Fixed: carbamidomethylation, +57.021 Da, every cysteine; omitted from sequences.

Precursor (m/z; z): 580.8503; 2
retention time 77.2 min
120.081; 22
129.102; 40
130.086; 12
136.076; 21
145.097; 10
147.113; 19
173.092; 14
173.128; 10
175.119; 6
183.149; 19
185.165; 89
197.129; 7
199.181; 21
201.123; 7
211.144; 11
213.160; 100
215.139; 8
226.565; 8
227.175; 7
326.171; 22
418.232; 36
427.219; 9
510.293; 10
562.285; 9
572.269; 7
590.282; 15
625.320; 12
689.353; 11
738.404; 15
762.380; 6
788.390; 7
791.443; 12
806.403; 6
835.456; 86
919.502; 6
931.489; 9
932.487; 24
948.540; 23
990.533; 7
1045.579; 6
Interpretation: VLLPLDTYVK
Probability correct: 0.99
Error: +0.7 ppm; Intensity explained: 75%; Bond coverage: 6 of 9; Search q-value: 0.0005; Source protein: Carbohydrate ABC transporter substrate-binding protein, CUT1 family (Ferpe_1601, H9UDR7); Location: 98-107; Observed mass: 1159.686 Da; Cleavage: one end was not made by the enzyme; Residues the ladder does not order: V1-L2, T7-V9
Fragment matches: 147.113 = y1; 510.293 = y4; 625.320 = y5; 738.404 = y6; 835.456 = y7; 418.232 = y7^2; 948.540 = y8; 213.160 = b2; 129.102 = y1-H2O; 130.086 = y1-NH3; 185.165 = a2; 183.149 = internal LP-CO; 199.181 = internal LL-CO; 211.144 = internal LP; 227.175 = internal LL; 326.171 = internal PLD; 427.219 = internal PLDT; 590.282 = internal PLDTY; 689.353 = internal PLDTYV; 136.076 = imm(Y)

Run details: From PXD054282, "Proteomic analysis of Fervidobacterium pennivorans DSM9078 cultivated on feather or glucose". Biological source: Fervidobacterium pennivorans DSM 9078. Conditions of this sample: strain: DSM 9078; genome: CP003260. Peptides were generated by digestion with trypsin. Instrument = Orbitrap Exploris 480.